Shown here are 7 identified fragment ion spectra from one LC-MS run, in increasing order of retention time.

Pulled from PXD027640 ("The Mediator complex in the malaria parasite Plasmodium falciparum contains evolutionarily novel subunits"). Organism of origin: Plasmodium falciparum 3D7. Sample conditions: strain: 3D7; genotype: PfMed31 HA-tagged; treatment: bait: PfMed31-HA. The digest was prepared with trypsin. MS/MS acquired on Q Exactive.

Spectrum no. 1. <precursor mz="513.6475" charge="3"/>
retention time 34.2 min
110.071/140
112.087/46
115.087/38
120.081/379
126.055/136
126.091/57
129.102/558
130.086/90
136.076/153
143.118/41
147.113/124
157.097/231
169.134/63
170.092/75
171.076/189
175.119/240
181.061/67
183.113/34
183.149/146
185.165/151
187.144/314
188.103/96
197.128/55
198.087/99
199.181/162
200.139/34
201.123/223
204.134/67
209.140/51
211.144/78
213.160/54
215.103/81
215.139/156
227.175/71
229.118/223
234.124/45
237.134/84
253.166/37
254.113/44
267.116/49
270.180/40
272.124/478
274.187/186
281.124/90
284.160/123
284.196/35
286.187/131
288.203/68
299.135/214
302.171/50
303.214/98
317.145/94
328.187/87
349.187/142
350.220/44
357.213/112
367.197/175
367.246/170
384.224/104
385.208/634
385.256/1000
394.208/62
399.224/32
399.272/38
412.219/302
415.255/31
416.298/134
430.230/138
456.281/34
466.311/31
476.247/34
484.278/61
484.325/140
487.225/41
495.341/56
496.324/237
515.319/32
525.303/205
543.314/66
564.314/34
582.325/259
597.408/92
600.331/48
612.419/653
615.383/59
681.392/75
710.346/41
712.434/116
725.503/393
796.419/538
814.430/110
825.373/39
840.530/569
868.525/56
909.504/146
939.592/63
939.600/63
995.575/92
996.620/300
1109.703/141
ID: QSTIIGVDLVPIRK - 99%
Modifications: none
Formula: C69H123N19O20
Share of listed intensity explained: 53%
Taxon: Plasmodium falciparum
Ions assigned: 147.113 y1+, 303.214 y2+, 416.298 y3+, 612.419 y5+, 725.503 y6+, 840.530 y7+, 939.600 y8+, 996.620 y9+, 1109.703 y10+, 317.145 b3+, 430.230 b4+, 543.314 b5+, 600.331 b6+, 814.430 b8+, 129.102 y1-H2O+, 130.086 y1-NH3+, 286.187 y2-NH3+, 399.272 y3-NH3+, 200.139 y3-NH3++, 495.341 y4-H2O+, 496.324 y4-NH3+, 198.087 b2-H2O+, 299.135 b3-H2O+, 412.219 b4-H2O+, 525.303 b5-H2O+, 582.325 b6-H2O+, 681.392 b7-H2O+, 796.419 b8-H2O+, 909.504 b9-H2O+, 188.103 a2+, 515.319 a5+, 270.180 internal IGV, 272.124 internal GVD, 284.160 internal STI-H2O, 284.196 internal IIG, 302.171 internal STI, 328.187 internal VDL, 367.246 internal PIR, 385.208 internal IGVD, 415.255 internal STII, 466.311 internal VPIR, 112.087 immonium R-NH3

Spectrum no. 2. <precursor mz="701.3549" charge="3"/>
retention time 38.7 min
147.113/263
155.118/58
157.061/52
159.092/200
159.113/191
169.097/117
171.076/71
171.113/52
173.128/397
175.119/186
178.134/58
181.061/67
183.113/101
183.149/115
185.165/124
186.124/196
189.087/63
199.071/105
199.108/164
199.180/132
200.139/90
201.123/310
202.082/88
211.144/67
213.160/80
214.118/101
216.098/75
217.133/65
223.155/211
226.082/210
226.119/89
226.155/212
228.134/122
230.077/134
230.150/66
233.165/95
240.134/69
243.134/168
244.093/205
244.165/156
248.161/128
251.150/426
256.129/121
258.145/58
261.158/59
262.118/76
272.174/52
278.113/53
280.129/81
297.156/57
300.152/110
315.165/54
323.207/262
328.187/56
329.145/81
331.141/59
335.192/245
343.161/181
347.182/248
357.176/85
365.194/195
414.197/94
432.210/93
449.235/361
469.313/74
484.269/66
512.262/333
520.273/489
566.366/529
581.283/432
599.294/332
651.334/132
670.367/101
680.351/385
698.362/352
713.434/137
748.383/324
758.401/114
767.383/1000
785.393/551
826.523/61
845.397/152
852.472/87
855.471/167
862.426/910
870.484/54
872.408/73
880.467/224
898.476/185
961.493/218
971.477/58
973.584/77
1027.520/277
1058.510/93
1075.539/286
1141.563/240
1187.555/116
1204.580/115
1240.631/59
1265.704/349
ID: HLNFSVSLENVNDLANSTK - 99%
Modifications: none
Formula: C90H144N26O32
Share of listed intensity explained: 71%
Taxon: Plasmodium falciparum
Ions assigned: 147.113 y1+, 248.161 y2+, 335.192 y3+, 449.235 y4+, 520.273 y5+, 748.383 y7+, 862.426 y8+, 961.493 y9+, 1075.539 y10+, 1204.580 y11+, 251.150 b2+, 365.194 b3+, 512.262 b4+, 599.294 b5+, 300.152 b5++, 698.362 b6+, 785.393 b7+, 898.476 b8+, 1027.520 b9+, 1141.563 b10+, 1240.631 b11+, 230.150 y2-H2O+, 432.210 y4-NH3+, 845.397 y8-NH3+, 1058.510 y10-NH3+, 1187.555 y11-NH3+, 347.182 b3-H2O+, 581.283 b5-H2O+, 680.351 b6-H2O+, 767.383 b7-H2O+, 880.467 b8-H2O+, 223.155 a2+, 484.269 a4+, 670.367 a6+, 870.484 a8+, 171.076 internal ST-H2O, 173.128 internal SL-CO, 183.113 internal SL-H2O, 186.124 internal NV-CO, 189.087 internal ST, 200.139 internal LN-CO, 201.123 internal SL, 202.082 internal NS, 214.118 internal NV, 216.098 internal EN-CO, 226.082 internal EN-H2O, 228.134 internal LN, 230.077 internal ND, 243.134 internal LE, 244.093 internal EN, 262.118 internal NF, 329.145 internal VND, 343.161 internal ENV, 357.176 internal LEN, 414.197 internal NDLA

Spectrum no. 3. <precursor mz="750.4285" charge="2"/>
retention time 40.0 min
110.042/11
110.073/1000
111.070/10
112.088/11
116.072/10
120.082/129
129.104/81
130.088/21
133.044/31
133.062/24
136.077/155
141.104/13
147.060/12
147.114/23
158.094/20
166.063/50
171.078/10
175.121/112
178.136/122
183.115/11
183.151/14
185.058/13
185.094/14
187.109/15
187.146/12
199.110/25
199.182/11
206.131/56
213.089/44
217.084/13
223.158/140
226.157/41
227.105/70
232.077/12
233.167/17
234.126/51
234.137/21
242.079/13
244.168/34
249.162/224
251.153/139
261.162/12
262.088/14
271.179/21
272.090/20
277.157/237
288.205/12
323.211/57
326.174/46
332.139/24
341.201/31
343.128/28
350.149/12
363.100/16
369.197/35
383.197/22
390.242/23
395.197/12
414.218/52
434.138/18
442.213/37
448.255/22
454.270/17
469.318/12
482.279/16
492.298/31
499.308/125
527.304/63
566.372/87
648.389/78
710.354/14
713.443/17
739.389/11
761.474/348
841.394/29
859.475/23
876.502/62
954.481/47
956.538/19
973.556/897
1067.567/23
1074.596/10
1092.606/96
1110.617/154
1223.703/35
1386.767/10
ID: LYLHPDIGVGFLR - 90%
Modifications: none
Formula: C72H110N18O17
Share of listed intensity explained: 76%
Taxon: Plasmodium falciparum
Ions assigned: 175.121 y1+, 288.205 y2+, 492.298 y4+, 648.389 y6+, 761.474 y7+, 876.502 y8+, 973.556 y9+, 1110.617 y10+, 1223.703 y11+, 1386.767 y12+, 277.157 b2+, 390.242 b3+, 527.304 b4+, 739.389 b6+, 158.094 y1-NH3+, 271.179 y2-NH3+, 859.475 y8-NH3+, 956.538 y9-NH3+, 1092.606 y10-H2O+, 249.162 a2+, 499.308 a4+, 185.094 internal PD-CO, 213.089 internal PD, 223.158 internal LH-CO, 233.167 internal FL-CO, 251.153 internal LH, 261.162 internal FL, 326.174 internal PDI, 350.149 internal HPD, 383.197 internal PDIG, 414.218 internal YLH, 110.073 immonium H, 112.088 immonium R-NH3, 120.082 immonium F, 136.077 immonium Y

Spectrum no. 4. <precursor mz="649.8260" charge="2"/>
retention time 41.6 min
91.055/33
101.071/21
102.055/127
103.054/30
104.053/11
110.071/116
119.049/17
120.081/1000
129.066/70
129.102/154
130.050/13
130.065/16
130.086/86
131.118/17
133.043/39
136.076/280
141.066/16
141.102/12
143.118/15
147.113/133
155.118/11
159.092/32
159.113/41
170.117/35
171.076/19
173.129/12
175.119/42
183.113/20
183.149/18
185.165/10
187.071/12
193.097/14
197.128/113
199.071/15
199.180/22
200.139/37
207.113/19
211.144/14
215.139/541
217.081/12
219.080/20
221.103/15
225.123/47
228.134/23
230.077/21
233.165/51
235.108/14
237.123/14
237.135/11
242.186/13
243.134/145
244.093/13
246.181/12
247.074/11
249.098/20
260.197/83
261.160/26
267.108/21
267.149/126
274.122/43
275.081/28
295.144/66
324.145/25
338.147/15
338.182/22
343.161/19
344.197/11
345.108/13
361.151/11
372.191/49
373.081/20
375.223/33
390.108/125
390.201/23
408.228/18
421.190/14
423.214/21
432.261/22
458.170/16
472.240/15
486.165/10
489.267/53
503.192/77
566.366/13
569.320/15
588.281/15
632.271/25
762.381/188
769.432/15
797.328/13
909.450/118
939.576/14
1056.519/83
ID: EIFFLC[Carbamidomethyl]NDLK - 99%
Modifications: carbamidomethylation on C6
Formula: C60H91N13O17S
Share of listed intensity explained: 69%
Taxon: Plasmodium falciparum
Ions assigned: 147.113 y1+, 260.197 y2+, 375.223 y3+, 489.267 y4+, 762.381 y6+, 909.450 y7+, 1056.519 y8+, 243.134 b2+, 390.201 b3+, 129.102 y1-H2O+, 130.086 y1-NH3+, 242.186 y2-H2O+, 472.240 y4-NH3+, 632.271 y5-NH3+, 225.123 b2-H2O+, 372.191 b3-H2O+, 102.055 a1+, 215.139 a2+, 230.077 internal ND, 233.165 internal IF-CO, 261.160 internal IF, 267.149 internal FF-CO, 274.122 internal LC[Carbamidomethyl], 275.081 internal C[Carbamidomethyl]N, 295.144 internal FF, 343.161 internal NDL, 390.108 internal C[Carbamidomethyl]ND, 408.228 internal IFF, 421.190 internal FLC[Carbamidomethyl], 503.192 internal LC[Carbamidomethyl]ND, 120.081 immonium F, 133.043 immonium C(cam)

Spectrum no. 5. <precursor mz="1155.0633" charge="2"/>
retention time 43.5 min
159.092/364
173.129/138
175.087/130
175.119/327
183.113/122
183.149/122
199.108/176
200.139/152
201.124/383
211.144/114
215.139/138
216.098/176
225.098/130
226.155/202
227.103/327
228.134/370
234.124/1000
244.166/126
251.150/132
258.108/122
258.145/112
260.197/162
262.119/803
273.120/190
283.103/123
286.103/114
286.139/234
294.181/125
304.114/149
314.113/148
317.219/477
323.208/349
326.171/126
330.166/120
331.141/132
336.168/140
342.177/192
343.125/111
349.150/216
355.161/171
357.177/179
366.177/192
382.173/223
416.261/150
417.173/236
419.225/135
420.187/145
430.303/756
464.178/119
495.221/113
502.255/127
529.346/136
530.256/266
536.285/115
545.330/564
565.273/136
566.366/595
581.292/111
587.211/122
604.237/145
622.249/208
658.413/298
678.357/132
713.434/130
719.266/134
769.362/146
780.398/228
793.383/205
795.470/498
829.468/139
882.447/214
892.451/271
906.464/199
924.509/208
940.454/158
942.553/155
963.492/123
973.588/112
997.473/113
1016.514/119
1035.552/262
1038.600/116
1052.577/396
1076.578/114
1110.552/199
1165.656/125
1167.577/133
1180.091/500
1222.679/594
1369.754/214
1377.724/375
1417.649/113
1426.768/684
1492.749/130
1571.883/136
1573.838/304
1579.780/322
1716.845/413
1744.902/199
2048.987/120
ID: NFSDTGNFGFGIQEHIDLGIK - 99%
Modifications: none
Formula: C104H153N27O33
Share of listed intensity explained: 42%
Taxon: Plasmodium falciparum
Ions assigned: 260.197 y2+, 317.219 y3+, 430.303 y4+, 545.330 y5+, 658.413 y6+, 795.470 y7+, 924.509 y8+, 1052.577 y9+, 1165.656 y10+, 1222.679 y11+, 1369.754 y12+, 1426.768 y13+, 1573.838 y14+, 1744.902 y16+, 262.119 b2+, 349.150 b3+, 464.178 b4+, 622.249 b6+, 1035.552 y9-NH3+, 331.141 b3-H2O+, 604.237 b6-H2O+, 719.266 b7-NH3+, 234.124 a2+, 273.120 internal TGN, 286.103 internal SDT-H2O, 286.139 internal DLG, 304.114 internal SDT, 366.177 internal HID, 420.187 internal TGNF, 495.221 internal EHID

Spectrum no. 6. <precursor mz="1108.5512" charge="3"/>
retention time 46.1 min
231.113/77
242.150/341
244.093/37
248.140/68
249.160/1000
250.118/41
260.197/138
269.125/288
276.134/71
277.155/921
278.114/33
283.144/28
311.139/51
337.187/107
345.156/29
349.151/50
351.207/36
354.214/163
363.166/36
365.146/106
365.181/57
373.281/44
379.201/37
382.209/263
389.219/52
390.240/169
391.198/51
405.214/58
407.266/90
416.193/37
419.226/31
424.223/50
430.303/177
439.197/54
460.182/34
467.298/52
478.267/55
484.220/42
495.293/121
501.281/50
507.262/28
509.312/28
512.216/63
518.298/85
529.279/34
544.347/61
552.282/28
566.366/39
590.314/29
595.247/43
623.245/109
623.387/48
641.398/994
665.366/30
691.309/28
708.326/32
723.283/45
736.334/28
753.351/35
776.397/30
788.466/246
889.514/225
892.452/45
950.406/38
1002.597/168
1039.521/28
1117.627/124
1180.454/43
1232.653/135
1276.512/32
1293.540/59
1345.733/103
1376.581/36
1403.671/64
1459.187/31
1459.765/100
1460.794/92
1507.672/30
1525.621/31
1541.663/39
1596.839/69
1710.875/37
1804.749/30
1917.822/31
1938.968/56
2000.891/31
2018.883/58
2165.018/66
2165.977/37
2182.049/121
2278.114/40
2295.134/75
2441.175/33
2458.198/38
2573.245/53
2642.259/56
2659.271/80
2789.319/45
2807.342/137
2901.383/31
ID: YLLQFSNYINENNNHNLDDITFPNGLIK - 99%
Modifications: none
Formula: C150H223N39O47
Share of listed intensity explained: 73%
Taxon: Plasmodium falciparum
Ions assigned: 260.197 y2+, 373.281 y3+, 430.303 y4+, 544.347 y5+, 641.398 y6+, 788.466 y7+, 889.514 y8+, 1002.597 y9+, 1117.627 y10+, 1232.653 y11+, 1345.733 y12+, 1596.839 y14+, 1710.875 y15+, 1938.968 y17+, 2182.049 y19+, 2295.134 y20+, 2458.198 y21+, 2659.271 y23+, 1403.671 y24++, 277.155 b2+, 390.240 b3+, 518.298 b4+, 665.366 b5+, 2165.018 y19-NH3+, 2278.114 y20-NH3+, 2441.175 y21-NH3+, 2642.259 y23-NH3+, 2789.319 y24-NH3+, 1459.187 y25-NH3++, 249.160 a2+, 242.150 internal LQ, 244.093 internal NE, 248.140 internal QF-CO, 250.118 internal NY-CO, 269.125 internal PNG, 276.134 internal QF, 278.114 internal NY, 345.156 internal QFS-H2O, 349.151 internal FSN, 363.166 internal QFS, 365.146 internal SNY, 382.209 internal PNGL, 389.219 internal LQF, 391.198 internal NYI, 416.193 internal FPNG, 495.293 internal PNGLI, 512.216 internal FSNY

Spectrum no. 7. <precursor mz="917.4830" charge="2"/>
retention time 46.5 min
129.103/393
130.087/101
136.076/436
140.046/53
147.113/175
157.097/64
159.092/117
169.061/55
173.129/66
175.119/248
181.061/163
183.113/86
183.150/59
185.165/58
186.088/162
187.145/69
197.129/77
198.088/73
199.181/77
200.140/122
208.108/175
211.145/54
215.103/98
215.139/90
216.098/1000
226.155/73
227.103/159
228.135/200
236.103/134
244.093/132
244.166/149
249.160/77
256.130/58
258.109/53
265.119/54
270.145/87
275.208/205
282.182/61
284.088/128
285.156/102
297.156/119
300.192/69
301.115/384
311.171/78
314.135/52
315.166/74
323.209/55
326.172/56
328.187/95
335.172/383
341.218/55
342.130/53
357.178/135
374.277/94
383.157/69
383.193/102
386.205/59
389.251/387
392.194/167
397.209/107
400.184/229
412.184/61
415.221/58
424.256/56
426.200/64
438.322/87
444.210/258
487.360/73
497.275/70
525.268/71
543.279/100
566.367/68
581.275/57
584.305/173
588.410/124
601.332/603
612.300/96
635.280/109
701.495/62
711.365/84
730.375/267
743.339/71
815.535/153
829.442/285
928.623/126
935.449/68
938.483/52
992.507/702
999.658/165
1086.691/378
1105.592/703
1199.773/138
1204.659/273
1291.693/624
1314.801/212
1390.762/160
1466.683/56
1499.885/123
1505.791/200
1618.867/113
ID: SQIDVSVIYVEPDTLR - 99%
Modifications: none
Formula: C81H132N20O28
Share of listed intensity explained: 51%
Taxon: Plasmodium falciparum
Ions assigned: 175.119 y1+, 389.251 y3+, 601.332 y5+, 730.375 y6+, 829.442 y7+, 992.507 y8+, 1105.592 y9+, 1204.659 y10+, 1291.693 y11+, 1390.762 y12+, 1505.791 y13+, 1618.867 y14+, 216.098 b2+, 444.210 b4+, 543.279 b5+, 584.305 y5-NH3+, 198.088 b2-H2O+, 311.171 b3-H2O+, 426.200 b4-H2O+, 525.268 b5-H2O+, 612.300 b6-H2O+, 711.365 b7-H2O+, 187.145 internal TL-CO, 197.129 internal TL-H2O, 215.103 internal DV, 215.139 internal TL, 227.103 internal EP, 282.182 internal SVI-H2O, 300.192 internal SVI, 314.135 internal PDT, 326.172 internal VEP, 328.187 internal IDV, 342.130 internal EPD, 357.178 internal QID, 415.221 internal IDVS, 136.076 immonium Y